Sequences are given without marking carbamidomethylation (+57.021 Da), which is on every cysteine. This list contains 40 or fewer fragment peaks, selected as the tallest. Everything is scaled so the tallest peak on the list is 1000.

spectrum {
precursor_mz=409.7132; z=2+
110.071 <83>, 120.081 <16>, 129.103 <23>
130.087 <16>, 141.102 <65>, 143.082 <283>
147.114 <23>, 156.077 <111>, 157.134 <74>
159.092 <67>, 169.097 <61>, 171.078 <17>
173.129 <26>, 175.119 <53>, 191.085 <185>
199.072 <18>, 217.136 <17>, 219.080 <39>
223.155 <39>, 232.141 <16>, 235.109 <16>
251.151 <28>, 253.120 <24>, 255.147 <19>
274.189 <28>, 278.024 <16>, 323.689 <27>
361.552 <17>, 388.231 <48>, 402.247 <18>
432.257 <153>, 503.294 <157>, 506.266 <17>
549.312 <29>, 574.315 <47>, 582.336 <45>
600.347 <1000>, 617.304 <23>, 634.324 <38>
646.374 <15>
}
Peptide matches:
- SMPASLGR (almost certain)
Modifications: none; Elemental formula: C33H59N11O11S; Calculated mass: 817.4116 Da; Mass error: +0.3 ppm; Cleavages seen: 5 of 7; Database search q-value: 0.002
What each peak is:
| m/z | ion |
|---|---|
| 600.347 | y6+ |
| 191.085 | a2+ |
| 503.294 | y5+ |
| 432.257 | y4+ |
| 141.102 | internal PA-CO |
| 169.097 | internal PA |
| 175.119 | y1+ |
| 582.336 | y6-H2O+ |
| 219.080 | b2+ |
| 232.141 | y2+ |

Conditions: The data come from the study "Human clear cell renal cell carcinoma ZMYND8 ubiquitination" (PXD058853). The sample analysed here came from Homo sapiens. The sample: strain: HEK293T; material: cell lysate immunoprecipitate; genotype: overexpression of tagged ZMYND8, ubiquitin and SPOP. The enzyme used for digestion was trypsin. Measured on LTQ Orbitrap Elite. Fragment peaks have been charge-reduced to 1+ wherever their charge could be determined.